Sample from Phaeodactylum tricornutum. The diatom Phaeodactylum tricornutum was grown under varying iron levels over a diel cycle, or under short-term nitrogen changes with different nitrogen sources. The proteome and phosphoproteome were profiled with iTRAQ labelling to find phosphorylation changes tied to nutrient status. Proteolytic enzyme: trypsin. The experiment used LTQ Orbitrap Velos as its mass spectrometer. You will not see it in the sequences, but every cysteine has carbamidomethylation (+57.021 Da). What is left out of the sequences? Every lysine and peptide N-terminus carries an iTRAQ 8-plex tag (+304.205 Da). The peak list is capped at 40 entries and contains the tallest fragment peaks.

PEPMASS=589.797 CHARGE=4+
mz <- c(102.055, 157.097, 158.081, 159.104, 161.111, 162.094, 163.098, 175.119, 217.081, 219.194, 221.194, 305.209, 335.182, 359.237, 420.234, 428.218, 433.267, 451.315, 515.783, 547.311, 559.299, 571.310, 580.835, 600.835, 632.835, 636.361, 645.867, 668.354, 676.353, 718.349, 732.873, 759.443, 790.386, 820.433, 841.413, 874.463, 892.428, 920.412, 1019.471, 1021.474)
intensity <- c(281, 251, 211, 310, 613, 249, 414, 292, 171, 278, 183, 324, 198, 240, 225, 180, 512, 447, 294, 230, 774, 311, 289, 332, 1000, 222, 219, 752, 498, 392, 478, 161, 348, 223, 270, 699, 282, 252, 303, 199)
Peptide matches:
#1 QGGETDEAFSFEM[+15.9949]KR (99%)
Monoisotopic mass: 2355.1626 Da; Matched intensity: 49%; Backbone bonds with an ion: 10 of 14; Order taken from the database: F11-K14
Peaks accounted for:
175.12 y(1)
515.78 y(5)++
559.30 y(6)++
632.84 y(7)++
668.35 y(8)++
732.87 y(9)++
790.39 y(10)++
433.27 b(1)
547.31 b(3)
676.35 b(4)
892.43 b(6)
1021.47 b(7)
600.84 y(7)-CH4SO++
217.08 internal TD
102.06 imm. E
305.21 tag ion